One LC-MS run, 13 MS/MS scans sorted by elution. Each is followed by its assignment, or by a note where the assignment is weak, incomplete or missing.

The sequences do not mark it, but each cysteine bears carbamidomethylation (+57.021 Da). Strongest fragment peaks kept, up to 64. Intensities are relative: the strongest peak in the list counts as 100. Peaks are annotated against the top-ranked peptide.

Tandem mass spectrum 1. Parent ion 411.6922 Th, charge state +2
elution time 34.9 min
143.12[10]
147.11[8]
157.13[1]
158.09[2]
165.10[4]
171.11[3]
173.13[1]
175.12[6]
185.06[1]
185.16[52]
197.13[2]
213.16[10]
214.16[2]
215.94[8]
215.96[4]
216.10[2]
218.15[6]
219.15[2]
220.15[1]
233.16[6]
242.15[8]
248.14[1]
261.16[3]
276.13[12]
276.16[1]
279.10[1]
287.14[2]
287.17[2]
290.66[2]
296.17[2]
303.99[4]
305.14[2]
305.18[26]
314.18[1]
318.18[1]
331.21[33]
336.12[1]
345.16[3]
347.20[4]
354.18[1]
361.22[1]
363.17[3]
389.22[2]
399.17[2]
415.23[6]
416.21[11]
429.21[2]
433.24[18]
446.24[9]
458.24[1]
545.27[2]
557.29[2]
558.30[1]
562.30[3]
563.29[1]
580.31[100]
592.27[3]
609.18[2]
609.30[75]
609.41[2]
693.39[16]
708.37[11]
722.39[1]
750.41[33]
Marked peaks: none made
Interpretation: not identified

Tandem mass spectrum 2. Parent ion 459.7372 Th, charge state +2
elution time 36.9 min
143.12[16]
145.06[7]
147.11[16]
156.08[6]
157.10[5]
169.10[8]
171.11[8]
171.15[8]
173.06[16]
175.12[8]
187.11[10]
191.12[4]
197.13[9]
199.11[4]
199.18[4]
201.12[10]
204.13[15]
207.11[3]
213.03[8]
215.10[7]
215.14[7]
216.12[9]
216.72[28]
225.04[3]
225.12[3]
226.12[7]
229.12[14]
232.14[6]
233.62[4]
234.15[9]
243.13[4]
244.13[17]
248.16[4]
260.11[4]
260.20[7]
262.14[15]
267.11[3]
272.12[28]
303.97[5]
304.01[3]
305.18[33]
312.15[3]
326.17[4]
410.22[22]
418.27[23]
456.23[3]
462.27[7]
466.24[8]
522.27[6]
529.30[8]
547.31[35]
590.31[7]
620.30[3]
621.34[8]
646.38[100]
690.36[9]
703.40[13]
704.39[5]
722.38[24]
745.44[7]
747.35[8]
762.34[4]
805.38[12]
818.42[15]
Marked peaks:
m/z 147.11: y1
m/z 462.27: y4
m/z 690.36: y6
m/z 805.38: y7
m/z 229.12: b2
m/z 201.12: a2
Interpretation: IDNNPFAK
Match probability: 0.65
Apparently also in the isolation window: DGVVEITGK, 2+, precursor 459.25. Ions: b2 173.06, y2 204.13, b3 272.12, y3 305.18, y4 418.27, y5 547.31, y6 646.38, y7 745.44

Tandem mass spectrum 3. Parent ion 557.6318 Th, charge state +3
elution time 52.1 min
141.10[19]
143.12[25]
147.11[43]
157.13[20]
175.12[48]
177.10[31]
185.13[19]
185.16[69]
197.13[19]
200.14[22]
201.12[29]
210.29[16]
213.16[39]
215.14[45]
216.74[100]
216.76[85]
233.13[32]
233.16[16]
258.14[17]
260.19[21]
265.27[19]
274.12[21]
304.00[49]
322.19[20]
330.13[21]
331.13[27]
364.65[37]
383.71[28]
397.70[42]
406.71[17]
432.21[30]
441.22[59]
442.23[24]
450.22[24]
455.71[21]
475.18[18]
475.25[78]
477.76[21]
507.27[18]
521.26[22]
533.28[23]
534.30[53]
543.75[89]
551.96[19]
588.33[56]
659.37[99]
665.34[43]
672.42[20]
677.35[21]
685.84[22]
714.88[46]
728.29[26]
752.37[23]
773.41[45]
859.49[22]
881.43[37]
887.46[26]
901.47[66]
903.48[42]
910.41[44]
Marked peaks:
m/z 147.11: y1
m/z 475.25: y4
m/z 588.33: y5
m/z 659.37: y6
m/z 859.49: y8
m/z 714.88: y12^2+
m/z 406.71: b6^2+
m/z 450.22: b7^2+
m/z 258.14: y2-H2O
m/z 397.70: b6-H2O^2+
m/z 881.43: b7-H2O
m/z 441.22: b7-H2O^2+
m/z 533.28: b9-H2O^2+
m/z 215.14: a2
m/z 551.96: parent-NH3^3+
m/z 442.23: internal IAQE
Interpretation: ELHRFESIAIAQEK
Match probability: 0.90
Mass error: -3.1 ppm; Bonds covered: 7 of 13; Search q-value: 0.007

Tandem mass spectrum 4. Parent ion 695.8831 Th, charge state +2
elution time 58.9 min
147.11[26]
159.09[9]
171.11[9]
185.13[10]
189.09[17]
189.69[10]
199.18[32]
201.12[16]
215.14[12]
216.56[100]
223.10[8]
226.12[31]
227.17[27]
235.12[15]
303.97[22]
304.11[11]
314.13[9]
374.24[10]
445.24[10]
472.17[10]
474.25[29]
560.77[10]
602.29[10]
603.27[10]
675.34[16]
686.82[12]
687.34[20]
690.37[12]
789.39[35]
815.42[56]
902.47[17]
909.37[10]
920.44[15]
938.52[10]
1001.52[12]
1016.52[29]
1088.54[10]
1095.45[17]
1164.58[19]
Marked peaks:
m/z 147.11: y1
m/z 474.25: y4
m/z 815.42: y8
m/z 1001.52: y10
m/z 1164.58: y11
m/z 227.17: b2
m/z 199.18: a2
Interpretation: LLYSVGANVPTEK
Match probability: 0.90
Mass error: +0.9 ppm; Bonds covered: 5 of 12; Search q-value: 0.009

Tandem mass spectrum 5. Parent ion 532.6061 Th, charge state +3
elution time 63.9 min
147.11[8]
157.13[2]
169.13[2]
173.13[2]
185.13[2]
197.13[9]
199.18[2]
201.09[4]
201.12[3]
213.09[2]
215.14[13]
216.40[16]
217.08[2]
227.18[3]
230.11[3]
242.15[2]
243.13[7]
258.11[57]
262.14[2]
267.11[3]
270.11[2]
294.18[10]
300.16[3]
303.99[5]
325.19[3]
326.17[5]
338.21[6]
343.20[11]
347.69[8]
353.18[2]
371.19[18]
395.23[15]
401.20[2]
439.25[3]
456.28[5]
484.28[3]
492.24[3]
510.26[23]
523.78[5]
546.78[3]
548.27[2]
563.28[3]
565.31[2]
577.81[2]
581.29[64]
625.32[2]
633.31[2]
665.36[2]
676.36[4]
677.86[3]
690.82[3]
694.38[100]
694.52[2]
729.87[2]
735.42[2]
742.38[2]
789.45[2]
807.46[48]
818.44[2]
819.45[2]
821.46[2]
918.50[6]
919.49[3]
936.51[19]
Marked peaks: none made
Interpretation: none found
Some peaks fit a peptide that may have been co-isolated: GAEILADTFK, 2+, precursor 532.79. Ions: y1 147.11, b3 258.11, y2 294.18, b4 371.19, y3 395.23, b5 484.28, y4 510.26, y5 581.29, y6 694.38, y7 807.46, y8 936.51

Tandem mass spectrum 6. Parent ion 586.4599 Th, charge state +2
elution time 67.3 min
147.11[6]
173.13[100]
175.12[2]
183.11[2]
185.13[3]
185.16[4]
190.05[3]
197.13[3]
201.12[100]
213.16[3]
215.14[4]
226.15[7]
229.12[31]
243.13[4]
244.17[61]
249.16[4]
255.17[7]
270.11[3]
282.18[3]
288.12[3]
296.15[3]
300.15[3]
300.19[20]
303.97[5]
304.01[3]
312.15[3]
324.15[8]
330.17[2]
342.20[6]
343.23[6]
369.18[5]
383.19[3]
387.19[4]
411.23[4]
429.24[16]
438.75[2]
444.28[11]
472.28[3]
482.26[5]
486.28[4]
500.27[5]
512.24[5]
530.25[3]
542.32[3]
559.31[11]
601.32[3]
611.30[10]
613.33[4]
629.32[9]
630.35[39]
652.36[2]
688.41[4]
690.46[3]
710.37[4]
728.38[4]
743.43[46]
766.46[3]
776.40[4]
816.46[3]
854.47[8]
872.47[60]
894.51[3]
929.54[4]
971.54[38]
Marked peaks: none made
Interpretation: not identified
Some peaks fit a peptide that may have been co-isolated: SLVEIADTVPK, 2+, precursor 586.33. Ions: y1 147.11, b2 201.12, y2 244.17, b3 300.19, y3 343.23, b4 429.24, y4 444.28, y5 559.31, y6 630.35, b7 728.38, y7 743.43, y8 872.47, y9 971.54

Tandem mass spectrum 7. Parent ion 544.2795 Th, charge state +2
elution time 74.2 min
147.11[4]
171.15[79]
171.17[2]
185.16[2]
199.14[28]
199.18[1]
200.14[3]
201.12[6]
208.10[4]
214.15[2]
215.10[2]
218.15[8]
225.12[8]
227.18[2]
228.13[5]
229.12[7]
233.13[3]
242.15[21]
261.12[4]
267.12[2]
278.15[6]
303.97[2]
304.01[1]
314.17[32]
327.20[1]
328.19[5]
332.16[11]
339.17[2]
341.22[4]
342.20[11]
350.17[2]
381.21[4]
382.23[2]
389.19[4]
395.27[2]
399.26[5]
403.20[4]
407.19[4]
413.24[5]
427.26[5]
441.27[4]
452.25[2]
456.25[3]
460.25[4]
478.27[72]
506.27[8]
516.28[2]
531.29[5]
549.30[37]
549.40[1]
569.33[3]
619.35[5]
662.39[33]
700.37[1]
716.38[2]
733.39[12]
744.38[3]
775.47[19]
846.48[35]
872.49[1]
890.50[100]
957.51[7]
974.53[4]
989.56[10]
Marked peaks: none made
Interpretation: unidentified
Some peaks fit a peptide that may have been co-isolated: VVDLLAPYAK, 2+, precursor 544.82. Ions: y1 147.11, b2 199.14, y2 218.15, b3 314.17, b4 427.26, y4 478.27, y5 549.30, y6 662.39, y7 775.47, y8 890.50, y9 989.56

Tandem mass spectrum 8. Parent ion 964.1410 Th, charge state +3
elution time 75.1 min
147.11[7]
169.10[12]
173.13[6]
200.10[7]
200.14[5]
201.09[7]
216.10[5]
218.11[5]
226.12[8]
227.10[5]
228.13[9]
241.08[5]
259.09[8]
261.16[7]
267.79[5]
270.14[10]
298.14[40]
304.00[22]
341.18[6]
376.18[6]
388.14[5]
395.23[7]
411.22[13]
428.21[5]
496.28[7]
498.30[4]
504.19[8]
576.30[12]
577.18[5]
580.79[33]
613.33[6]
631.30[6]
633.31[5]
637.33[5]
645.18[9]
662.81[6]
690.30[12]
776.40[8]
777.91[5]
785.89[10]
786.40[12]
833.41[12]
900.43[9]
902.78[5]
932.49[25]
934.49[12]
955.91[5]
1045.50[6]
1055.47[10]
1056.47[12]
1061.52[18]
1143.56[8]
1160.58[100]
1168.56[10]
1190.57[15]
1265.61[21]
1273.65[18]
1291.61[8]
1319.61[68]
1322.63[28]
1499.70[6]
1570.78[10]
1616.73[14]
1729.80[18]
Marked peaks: none made
Interpretation: unknown

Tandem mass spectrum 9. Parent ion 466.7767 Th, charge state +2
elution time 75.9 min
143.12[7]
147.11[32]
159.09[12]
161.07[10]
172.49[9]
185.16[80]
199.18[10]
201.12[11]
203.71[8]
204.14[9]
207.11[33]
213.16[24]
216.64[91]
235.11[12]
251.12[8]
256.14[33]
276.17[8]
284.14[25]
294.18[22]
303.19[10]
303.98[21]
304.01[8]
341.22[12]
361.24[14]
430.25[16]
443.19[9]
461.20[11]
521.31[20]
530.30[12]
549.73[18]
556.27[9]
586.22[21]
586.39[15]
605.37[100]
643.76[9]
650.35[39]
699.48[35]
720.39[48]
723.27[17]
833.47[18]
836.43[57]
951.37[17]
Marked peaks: none made
Interpretation: no confident match

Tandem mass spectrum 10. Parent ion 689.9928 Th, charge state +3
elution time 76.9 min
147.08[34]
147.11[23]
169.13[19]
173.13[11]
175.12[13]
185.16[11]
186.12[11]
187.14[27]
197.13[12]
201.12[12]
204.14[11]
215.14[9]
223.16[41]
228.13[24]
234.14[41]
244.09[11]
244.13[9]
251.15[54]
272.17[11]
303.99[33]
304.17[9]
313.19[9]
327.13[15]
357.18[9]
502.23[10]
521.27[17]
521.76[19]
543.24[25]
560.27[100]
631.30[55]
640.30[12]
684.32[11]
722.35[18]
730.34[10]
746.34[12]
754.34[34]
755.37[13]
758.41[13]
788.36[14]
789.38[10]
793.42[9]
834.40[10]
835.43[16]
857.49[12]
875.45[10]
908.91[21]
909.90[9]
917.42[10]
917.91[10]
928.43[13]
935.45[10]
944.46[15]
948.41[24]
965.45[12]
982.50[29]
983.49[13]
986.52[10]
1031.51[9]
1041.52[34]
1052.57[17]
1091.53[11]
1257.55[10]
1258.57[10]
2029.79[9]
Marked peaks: none made
Interpretation: unidentified
Some peaks fit a peptide that may have been co-isolated: HLNEIDLFHCIDPNDSK, 3+, precursor 689.66. Ions: y1 147.11, y2 234.14, b2 251.15, y5 560.27, b6 722.35, b7 835.43, y8 948.41, b8 982.50

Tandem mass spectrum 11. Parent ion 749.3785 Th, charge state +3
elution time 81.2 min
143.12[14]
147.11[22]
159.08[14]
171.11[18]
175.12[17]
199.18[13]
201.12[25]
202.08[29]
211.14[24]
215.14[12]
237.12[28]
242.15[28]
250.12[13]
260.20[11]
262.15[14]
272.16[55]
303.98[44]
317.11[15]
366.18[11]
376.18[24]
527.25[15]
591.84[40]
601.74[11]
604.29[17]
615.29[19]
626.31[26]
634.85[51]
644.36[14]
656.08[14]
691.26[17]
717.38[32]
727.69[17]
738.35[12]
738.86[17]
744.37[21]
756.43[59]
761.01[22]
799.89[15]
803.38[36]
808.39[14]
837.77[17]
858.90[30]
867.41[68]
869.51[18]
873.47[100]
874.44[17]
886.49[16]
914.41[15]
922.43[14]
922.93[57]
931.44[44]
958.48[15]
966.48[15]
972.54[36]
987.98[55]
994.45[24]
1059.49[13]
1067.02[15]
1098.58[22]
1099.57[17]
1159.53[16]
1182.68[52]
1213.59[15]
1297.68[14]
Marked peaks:
m/z 175.12: y1
m/z 262.15: y2
m/z 738.86: y12^2+
m/z 803.38: y13^2+
m/z 867.41: y14^2+
m/z 931.44: y15^2+
m/z 987.98: y16^2+
m/z 159.08: b2
m/z 272.16: b3
m/z 1159.53: b10
m/z 858.90: y14-NH3^2+
m/z 922.43: y15-H2O^2+
m/z 922.93: y15-NH3^2+
Interpretation: TGLLQQEEMEAQLRDLESR
Match probability: 0.90
Mass error: +5.7 ppm; Bonds covered: 9 of 18; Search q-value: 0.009

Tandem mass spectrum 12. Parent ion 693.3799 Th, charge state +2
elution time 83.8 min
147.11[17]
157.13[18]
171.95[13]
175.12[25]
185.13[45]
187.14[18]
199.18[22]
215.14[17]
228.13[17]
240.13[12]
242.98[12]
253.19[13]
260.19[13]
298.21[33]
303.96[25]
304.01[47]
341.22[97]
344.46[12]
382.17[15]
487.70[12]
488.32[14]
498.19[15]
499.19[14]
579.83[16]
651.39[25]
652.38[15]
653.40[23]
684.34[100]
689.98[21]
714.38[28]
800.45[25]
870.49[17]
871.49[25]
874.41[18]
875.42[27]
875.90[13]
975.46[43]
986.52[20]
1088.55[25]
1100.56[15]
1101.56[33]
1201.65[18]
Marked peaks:
m/z 147.11: y1
m/z 341.22: y3
m/z 714.38: y6
m/z 874.41: y7
m/z 975.46: y8
m/z 1088.55: y9
m/z 185.13: b2
m/z 298.21: b3
m/z 157.13: a2
Interpretation: IAILTCPFEPPK
Match probability: 0.90
Mass error: +2.0 ppm; Bonds covered: 7 of 11

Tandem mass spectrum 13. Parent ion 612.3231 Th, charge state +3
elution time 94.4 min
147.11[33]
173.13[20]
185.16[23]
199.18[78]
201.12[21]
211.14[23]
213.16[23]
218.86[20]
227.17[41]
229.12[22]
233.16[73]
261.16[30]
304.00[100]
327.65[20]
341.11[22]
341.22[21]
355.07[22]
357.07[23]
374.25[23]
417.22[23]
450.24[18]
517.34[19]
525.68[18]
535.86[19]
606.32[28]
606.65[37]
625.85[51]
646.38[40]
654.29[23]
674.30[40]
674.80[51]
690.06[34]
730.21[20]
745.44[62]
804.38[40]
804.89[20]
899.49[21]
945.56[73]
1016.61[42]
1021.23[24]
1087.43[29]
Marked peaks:
m/z 147.11: y1
m/z 517.34: y4
m/z 646.38: y5
m/z 745.44: y6
m/z 945.56: y8
m/z 1016.61: y9
m/z 625.85: y11^2+
m/z 341.11: b3-NH3
m/z 654.29: b6-H2O
m/z 606.32: parent-H2O^3+
m/z 606.65: parent-NH3^3+
Interpretation: QNDQVSFASLVEELKK
Match probability: 0.90
Mass error: +0.1 ppm; Bonds covered: 7 of 15; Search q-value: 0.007

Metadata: The sample was prepared from Bos taurus. Sample conditions: material: hypothalamic arcuate nucleus. Cleavage enzyme: trypsin. Note that the data were acquired on Q Exactive HF with HCD fragmentation.